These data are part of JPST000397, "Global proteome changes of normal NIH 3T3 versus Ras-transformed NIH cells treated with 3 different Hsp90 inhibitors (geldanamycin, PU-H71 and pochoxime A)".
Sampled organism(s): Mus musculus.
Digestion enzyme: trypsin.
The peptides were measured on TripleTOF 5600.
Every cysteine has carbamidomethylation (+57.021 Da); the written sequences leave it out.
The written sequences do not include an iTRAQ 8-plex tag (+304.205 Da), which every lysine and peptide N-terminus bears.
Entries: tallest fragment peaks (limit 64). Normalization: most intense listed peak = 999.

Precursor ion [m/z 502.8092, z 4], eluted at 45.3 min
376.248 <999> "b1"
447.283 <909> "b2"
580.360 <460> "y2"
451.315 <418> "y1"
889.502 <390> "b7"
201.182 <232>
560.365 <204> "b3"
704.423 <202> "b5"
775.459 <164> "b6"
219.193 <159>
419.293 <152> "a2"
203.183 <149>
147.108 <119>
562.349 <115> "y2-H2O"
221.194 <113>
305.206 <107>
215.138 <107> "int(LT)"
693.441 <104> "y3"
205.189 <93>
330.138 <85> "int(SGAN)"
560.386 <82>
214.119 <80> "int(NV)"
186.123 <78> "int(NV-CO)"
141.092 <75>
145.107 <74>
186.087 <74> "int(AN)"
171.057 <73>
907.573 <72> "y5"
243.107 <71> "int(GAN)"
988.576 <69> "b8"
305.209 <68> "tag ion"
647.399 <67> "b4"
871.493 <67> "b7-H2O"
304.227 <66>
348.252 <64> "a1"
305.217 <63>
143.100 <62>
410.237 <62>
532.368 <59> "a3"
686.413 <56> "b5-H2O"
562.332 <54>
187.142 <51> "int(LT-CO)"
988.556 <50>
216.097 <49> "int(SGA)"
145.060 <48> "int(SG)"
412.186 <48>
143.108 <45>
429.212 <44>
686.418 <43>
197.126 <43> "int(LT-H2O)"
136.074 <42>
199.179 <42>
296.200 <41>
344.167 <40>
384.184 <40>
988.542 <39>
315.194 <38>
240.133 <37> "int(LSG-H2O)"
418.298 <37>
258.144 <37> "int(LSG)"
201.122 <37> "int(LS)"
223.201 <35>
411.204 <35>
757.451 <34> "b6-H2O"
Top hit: AALSGANVLTLIEK (0.99)
Mods: only the fixed ones
Matched intensity: 71%
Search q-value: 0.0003
Protein match: Prolow-density lipoprotein receptor-related protein 1 (Lrp1, Q91ZX7)
Protein positions: 2362-2375
Protein's organism: Mus musculus
Residues whose order the peaks leave open: T10-L11